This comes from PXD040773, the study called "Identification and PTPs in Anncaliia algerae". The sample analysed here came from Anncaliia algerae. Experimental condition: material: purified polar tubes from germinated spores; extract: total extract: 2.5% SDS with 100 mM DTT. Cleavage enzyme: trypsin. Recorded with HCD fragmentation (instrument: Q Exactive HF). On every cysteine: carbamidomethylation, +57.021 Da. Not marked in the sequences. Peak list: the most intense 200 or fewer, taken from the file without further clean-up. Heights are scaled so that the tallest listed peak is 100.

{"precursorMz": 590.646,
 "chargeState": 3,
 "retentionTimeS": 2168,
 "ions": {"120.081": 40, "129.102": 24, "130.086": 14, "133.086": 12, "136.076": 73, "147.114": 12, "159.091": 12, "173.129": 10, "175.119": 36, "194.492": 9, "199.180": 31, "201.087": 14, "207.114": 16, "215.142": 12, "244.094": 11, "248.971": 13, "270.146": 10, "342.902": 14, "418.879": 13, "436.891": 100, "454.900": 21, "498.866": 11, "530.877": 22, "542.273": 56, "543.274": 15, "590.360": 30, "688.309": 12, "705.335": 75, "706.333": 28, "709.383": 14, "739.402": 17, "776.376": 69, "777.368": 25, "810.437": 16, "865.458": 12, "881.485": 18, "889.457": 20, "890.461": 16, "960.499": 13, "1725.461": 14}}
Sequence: LLNEPTAAALAYGFYR (0.90)
PTMs: none; Calculated monoisotopic mass: 1768.9148 Da; Matched intensity: 57%; Protein: Hsp70-like protein (H312_02450, A0A059EYP3); Residues: 186-201; Residues the ladder does not order: L1-A7, G13-Y15
Marked peaks: 120.081 imm F | 136.076 imm Y | 175.119 y1 | 199.180 a2 | 244.094 internal NE | 270.146 internal PTA | 542.273 y4 | 543.274 y4 iso1 | 688.309 y5-NH3 | 705.335 y5 | 706.333 y5 iso1 | 739.402 b7 | 776.376 y6 | 810.437 b8 | 881.485 b9 | 889.457 y7 | 890.461 y7 iso1 | 960.499 y8